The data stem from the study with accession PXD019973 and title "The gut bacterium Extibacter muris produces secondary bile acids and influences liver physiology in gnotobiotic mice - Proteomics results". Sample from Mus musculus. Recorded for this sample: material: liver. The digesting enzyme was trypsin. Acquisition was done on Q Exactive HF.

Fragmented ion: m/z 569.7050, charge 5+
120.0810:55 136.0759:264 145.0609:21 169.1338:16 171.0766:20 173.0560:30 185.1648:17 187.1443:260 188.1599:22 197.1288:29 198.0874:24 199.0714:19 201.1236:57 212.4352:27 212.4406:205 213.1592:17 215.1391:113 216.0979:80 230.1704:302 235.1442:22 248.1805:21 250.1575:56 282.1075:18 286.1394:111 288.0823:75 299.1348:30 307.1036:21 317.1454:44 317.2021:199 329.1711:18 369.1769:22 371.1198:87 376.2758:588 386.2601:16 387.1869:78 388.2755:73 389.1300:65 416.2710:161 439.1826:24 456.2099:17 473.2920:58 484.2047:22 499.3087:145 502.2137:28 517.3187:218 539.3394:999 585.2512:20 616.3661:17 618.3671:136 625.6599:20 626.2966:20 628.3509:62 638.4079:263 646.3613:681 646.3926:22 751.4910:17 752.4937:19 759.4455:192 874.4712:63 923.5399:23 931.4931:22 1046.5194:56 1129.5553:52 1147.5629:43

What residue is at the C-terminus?
Lysine (K).

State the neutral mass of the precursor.
Neutral mass: 2843.489 Da; formula: (m/z − 1.00728) × 5.

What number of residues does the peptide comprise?
Length: 22 residues.

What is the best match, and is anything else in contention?
* (tmt)-SVTELN(deam)GDTITNTMTLGDIVYK(tmt) [99%]

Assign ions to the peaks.
y(2): 539.3394
b(4): 646.3613
y(1): 376.2758
tag ion: 230.1704
Imm-Y: 136.0759
y(3): 638.4079
int. TI-CO: 187.1443
b(3): 517.3187
b(1): 317.2021
b(5): 759.4455
b(2): 416.2710
b(3)-H2O: 499.3087
a(4): 618.3671
int. TI: 215.1391
int. LN(deam)G: 286.1394
int. TN: 216.0979
int. GDTI: 387.1869
int. N(deam)GD: 288.0823
a(2): 388.2755
int. N(deam)GDT: 389.1300
b(6): 874.4712
b(4)-H2O: 628.3509
int. VT: 201.1236
b(8): 1046.5194
b(9)-H2O: 1129.5553
int. TNT: 317.1454
b(9): 1147.5629
int. N(deam)G: 173.0560
int. TNT-H2O: 299.1348
int. TI-H2O: 197.1288
int. TN-H2O: 198.0874
y(6): 923.5399
b(7): 931.4931
int. N(deam)G-CO: 145.0609
y(4): 751.4910
int. IV-CO: 185.1648
int. IV: 213.1592

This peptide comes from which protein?
Fatty acid-binding protein, liver (Fabp1, P12710), residues 100 to 121.

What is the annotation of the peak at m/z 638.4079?
At m/z 638.4079: y(3), corresponding to the last 3 residues (VYK), charge 1+.

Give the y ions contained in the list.
y1, y2, y3, y4 and y6.